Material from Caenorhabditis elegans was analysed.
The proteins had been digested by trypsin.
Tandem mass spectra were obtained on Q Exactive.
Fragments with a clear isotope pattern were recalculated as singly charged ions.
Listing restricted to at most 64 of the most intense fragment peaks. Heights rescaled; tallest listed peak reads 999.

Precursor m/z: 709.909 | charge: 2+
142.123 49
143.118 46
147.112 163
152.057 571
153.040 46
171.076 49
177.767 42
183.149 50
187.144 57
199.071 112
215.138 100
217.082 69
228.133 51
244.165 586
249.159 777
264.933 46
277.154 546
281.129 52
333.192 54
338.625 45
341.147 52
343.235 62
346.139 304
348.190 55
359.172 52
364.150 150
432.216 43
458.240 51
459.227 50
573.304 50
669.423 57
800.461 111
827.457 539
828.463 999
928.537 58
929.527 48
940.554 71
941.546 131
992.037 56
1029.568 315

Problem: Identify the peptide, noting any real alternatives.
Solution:
  LYLTQMVQVVPK: 0.99

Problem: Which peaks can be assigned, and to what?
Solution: y(1) 147.11, y(2) 244.17, a(2) 249.16, b(2) 277.15, y(3) 343.24, internal QMV 359.17, internal MVQV 458.24, y(6) 669.42, y(7) 800.46, y(8) 928.54, y(9) 1029.57

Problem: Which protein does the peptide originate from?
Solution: Serine/threonine-protein kinase SULU (kin-18, P46549), residues 812 to 823.